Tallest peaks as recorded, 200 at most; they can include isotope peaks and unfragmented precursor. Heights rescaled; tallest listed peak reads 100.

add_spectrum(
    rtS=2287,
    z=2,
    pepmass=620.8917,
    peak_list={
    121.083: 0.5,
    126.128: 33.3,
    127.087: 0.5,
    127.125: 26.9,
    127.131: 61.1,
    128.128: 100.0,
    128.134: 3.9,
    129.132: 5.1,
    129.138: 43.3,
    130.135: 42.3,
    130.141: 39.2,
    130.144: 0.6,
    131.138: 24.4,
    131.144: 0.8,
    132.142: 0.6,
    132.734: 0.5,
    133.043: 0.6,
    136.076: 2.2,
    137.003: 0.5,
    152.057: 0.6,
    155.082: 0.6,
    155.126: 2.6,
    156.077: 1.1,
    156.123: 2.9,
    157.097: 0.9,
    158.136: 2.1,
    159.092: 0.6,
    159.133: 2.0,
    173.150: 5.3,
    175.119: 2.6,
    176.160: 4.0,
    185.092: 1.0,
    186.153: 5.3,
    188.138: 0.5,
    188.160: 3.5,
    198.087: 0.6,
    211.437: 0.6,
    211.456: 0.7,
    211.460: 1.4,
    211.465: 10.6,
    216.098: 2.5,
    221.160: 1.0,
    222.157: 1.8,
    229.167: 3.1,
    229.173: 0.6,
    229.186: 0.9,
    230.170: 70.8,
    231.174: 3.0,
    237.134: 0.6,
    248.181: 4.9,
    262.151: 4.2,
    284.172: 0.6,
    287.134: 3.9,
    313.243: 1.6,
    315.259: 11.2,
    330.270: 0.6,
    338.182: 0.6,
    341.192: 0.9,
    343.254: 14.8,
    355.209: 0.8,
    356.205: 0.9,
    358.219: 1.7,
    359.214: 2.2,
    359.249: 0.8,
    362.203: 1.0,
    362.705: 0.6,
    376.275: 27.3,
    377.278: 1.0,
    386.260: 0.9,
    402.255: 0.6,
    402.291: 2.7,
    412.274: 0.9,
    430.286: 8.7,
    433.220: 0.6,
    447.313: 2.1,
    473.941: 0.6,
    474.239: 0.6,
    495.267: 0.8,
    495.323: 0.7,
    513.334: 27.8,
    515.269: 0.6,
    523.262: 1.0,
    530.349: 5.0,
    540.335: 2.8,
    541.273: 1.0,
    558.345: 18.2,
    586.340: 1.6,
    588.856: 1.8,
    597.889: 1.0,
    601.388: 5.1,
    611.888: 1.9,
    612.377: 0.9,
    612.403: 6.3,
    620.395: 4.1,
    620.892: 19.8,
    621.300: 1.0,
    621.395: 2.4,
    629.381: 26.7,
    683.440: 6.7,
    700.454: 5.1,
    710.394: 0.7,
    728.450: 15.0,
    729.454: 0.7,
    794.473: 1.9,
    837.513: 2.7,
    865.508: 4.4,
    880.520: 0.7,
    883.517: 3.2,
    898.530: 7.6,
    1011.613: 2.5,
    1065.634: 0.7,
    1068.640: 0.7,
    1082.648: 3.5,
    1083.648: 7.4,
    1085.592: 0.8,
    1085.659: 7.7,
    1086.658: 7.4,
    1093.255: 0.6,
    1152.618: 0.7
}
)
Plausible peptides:
* [TMT6plex]-LSQAVHK[TMT6plex] (firm)
Mods: a TMT 6/10/11-plex tag on the N-terminus and a TMT 6/10/11-plex tag on K7 | Monoisotopic mass: 1239.7705 Da | Explained intensity: 84% | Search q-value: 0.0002 | Order not shown by the fragments: none
Assignments:
m/z 126.128: reporter
m/z 127.125: reporter
m/z 127.131: reporter
m/z 128.128: reporter
m/z 128.134: reporter
m/z 129.132: reporter
m/z 129.138: reporter
m/z 130.135: reporter
m/z 130.141: reporter
m/z 130.144: reporter
m/z 131.138: reporter
m/z 131.144: reporter
m/z 132.142: reporter 13C
m/z 198.087: int SQ-H2O
m/z 216.098: int SQ
m/z 230.170: intact tag
m/z 231.174: intact tag 13C
m/z 237.134: int VH
m/z 287.134: int SQA
m/z 315.259: a1
m/z 343.254: b1
m/z 359.249: y1-NH3
m/z 376.275: y1
m/z 377.278: y1 13C
m/z 402.291: a2
m/z 412.274: b2-H2O
m/z 430.286: b2
m/z 495.323: y2-H2O
m/z 513.334: y2
m/z 530.349: a3
m/z 540.335: b3-H2O
m/z 558.345: b3
m/z 601.388: a4
m/z 611.888: p-H2O++
m/z 612.377: p-NH3++
m/z 612.403: y3
m/z 620.892: p++
m/z 621.395: p++ 13C
m/z 629.381: b4
m/z 683.440: y4
m/z 700.454: a5
m/z 728.450: b5
m/z 729.454: b5 13C
m/z 794.473: y5-NH3
m/z 837.513: a6
m/z 865.508: b6
m/z 880.520: y6-H2O
m/z 898.530: y6

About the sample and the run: The sample material stems from Mus musculus. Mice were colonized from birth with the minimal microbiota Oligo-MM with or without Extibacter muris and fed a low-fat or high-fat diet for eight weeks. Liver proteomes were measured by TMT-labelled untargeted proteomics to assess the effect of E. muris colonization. Conditions of this sample: material: liver. The peptides result from digestion with trypsin. The spectra were recorded on Q Exactive HF.